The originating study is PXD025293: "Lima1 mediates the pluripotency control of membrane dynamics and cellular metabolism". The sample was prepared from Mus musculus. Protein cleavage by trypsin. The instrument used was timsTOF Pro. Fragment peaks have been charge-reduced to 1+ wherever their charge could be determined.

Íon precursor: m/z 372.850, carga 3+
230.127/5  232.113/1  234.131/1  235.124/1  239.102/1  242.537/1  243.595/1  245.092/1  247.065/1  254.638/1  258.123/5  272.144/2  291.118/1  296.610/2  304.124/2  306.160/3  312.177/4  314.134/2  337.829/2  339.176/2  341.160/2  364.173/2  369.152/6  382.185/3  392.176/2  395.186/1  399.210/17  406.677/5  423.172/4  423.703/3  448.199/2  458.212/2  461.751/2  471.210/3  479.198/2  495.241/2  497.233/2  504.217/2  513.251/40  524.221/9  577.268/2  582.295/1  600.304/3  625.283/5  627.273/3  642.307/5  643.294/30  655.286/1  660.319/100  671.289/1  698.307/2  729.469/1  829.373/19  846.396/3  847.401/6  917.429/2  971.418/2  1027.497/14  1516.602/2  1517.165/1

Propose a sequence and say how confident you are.
AQAWFNSHR - very strong, 99%

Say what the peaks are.
660.319 = y5 | 513.251 = y4 | 643.294 = y5-NH3 | 829.373 = y6-NH3 | 399.210 = y3 | 258.123 = int(AW) | 230.127 = int(AW-CO) | 642.307 = y5-H2O | 312.177 = y2 | 382.185 = y3-NH3 | 846.396 = y6 | 423.703 = y6^2+ | 495.241 = y4-H2O | 448.199 = int(WFN) | 917.429 = y7

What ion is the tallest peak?
Ion y5 is the peak at m/z 660.319: the last 5 residues (FNSHR), charge 1+.

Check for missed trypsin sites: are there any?
Zero.